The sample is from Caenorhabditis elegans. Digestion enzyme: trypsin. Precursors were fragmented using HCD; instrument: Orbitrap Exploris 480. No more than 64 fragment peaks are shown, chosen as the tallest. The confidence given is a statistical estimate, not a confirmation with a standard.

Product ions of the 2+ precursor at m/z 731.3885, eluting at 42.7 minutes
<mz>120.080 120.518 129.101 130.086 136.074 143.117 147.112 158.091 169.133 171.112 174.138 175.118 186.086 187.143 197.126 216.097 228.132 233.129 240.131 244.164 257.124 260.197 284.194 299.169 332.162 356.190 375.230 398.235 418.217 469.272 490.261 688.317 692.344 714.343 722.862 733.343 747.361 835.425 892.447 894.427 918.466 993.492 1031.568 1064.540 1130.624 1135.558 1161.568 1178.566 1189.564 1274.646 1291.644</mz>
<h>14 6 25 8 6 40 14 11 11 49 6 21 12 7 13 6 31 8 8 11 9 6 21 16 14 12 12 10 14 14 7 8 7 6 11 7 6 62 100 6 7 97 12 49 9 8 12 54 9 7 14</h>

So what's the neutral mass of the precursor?
The m/z less the proton mass (1.00728), all multiplied by 2, is 1460.762 Da.

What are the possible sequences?
1. AVINATGPFTDSIR (very strong)

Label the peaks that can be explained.
175.12 is y1; 375.23 is y3; 490.26 is y4; 835.43 is y7; 418.22 is y7++; 892.45 is y8; 993.49 is y9; 1064.54 is y10; 1178.57 is y11; 1291.64 is y12; 171.11 is b2; 284.19 is b3; 398.24 is b4; 469.27 is b5; 158.09 is y1-NH3; 1274.65 is y12-NH3; 143.12 is a2; 722.86 is precursor-NH3++; 186.09 is internal-NA; 228.13 is internal-IN; 299.17 is internal-INA; 120.08 is immonium F